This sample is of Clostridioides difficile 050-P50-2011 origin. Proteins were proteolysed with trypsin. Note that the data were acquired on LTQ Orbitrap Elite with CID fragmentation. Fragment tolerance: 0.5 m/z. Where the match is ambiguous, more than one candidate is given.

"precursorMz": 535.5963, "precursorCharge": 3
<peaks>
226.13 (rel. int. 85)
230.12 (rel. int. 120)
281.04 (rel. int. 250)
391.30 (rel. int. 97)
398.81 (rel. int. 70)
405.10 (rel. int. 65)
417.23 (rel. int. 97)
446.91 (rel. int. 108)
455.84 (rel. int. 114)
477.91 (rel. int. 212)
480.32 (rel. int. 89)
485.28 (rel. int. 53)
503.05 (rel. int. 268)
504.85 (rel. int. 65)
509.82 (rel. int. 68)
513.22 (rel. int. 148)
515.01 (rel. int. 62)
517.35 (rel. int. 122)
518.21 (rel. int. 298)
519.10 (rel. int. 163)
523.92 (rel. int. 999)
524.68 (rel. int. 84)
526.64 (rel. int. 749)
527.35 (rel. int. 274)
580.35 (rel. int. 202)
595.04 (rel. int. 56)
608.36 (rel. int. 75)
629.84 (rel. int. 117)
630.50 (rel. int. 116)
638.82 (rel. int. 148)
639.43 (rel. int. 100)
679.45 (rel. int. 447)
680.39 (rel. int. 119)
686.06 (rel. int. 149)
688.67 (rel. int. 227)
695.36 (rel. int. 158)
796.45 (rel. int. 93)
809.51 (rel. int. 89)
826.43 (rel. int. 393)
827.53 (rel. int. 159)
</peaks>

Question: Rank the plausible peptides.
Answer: DNVRPLNTDYNQR, probability 99%

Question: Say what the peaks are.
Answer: y3 (417.23); y4 (580.35); y6 (796.45); y6++ (398.81); y10++ (638.82); y11++ (688.67); b2 (230.12); b4 (485.28); b7 (809.51); b7++ (405.10); b9++ (513.22); b10++ (595.04); y11-H2O++ (679.45); b8-H2O++ or y7-H2O++ (446.91); y7++ or b8++ (455.84); y5 or b6 (695.36)

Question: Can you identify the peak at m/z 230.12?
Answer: The ion observed at m/z 230.12 is b2. It represents the first 2 residues (DN), charge 1+.

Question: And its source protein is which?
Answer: Penicillin-binding protein 1A (mrcA, A0AAX3GY17), residues 69 to 81 (not unique: other genes encoding it, 2).

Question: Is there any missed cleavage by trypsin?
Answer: None present.